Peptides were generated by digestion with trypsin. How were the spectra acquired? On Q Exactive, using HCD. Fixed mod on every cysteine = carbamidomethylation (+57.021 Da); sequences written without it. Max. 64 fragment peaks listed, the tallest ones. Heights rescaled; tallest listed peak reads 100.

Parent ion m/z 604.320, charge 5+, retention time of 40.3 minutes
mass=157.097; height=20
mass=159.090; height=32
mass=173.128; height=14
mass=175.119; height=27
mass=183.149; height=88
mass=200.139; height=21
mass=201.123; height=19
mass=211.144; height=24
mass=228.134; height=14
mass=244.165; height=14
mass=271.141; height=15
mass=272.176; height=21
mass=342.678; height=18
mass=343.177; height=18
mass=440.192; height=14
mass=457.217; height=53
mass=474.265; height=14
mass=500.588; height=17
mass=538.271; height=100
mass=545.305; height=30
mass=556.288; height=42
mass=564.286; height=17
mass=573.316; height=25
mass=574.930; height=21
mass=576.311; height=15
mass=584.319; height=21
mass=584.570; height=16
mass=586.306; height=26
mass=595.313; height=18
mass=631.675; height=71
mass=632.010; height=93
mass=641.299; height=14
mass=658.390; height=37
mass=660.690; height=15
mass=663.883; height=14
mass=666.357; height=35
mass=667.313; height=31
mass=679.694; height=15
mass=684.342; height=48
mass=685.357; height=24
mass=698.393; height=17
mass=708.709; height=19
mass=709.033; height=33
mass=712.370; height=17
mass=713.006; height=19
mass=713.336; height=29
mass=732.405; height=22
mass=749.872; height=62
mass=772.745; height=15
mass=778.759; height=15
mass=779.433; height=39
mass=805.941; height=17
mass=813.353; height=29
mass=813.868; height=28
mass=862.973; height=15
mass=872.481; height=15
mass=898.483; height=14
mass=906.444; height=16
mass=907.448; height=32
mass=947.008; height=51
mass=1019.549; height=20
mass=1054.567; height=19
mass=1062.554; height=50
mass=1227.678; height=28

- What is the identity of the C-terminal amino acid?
  Arginine (R)

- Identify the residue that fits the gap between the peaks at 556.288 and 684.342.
  Measured gap 128.054 versus residue mass 128.059: a match to glutamine (Q).

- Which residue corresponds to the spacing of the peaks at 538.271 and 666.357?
  The separation is 128.086, consistent with lysine (K) at residue mass 128.095.

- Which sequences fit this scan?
  WGVNVQPLSGSPANFHVYTALLKPHER
Confidence: 99%
Alternative assignments: none in contention

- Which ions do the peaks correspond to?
  175.12: y1; 538.27: y4; 666.36: y5; 1227.68: y10; 663.88: y11^2; 732.41: y12^2; 805.94: y13^2; 862.97: y14^2; 898.48: y15^2; 947.01: y16^2; 631.68: y16^3; 660.69: y17^3; 679.69: y18^3; 1062.55: y19^2; 708.71: y19^3; 778.76: y21^3; 343.18: b3; 457.22: b4; 556.29: b5; 684.34: b6; 440.19: b4-NH3; 667.31: b6-NH3; 157.10: int(GV); 173.13: int(LS-CO); 183.15: int(PL-CO); 200.14: int(VQ-CO); 201.12: int(LS); 211.14: int(PL); 228.13: int(VQ); 271.14: int(GVN); 159.09: Imm-W; 632.01: y16^3 M+1

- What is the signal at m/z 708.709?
  m/z 708.709: y19^3, the last 19 residues (SGSPANFHVYTALLKPHER), charge 3+.

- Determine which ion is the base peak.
  m/z 538.271 is identified as y4, representing the last 4 residues (PHER), charge 1+.

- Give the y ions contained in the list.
  y1, y4, y5, y10, y11, y12, y13, y14, y15, y16, y17, y18, y19 and y21.